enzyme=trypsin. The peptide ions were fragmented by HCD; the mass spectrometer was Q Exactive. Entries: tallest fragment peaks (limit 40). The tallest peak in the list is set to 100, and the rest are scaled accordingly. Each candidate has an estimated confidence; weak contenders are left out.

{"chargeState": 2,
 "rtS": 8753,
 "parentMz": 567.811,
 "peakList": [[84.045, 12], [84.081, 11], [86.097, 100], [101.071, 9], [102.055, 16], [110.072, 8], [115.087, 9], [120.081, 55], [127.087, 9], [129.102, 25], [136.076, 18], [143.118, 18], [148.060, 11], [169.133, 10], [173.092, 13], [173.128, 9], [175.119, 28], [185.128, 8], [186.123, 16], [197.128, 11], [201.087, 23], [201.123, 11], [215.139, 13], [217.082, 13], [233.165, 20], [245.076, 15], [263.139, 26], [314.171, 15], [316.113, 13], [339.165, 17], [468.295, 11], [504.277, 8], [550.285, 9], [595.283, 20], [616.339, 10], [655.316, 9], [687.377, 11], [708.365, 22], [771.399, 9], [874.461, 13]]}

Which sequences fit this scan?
{"AELLLYAADR": "99%"}

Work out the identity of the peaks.
175.119 y(1)+, 595.283 y(5)+, 708.365 y(6)+, 201.087 b(2)+, 314.171 b(3)+, 173.092 a(2)+, 84.045 E-H2O immonium, 86.097 L/I immonium, 102.055 E immonium, 136.076 Y immonium

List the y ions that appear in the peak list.
y1, y5 and y6.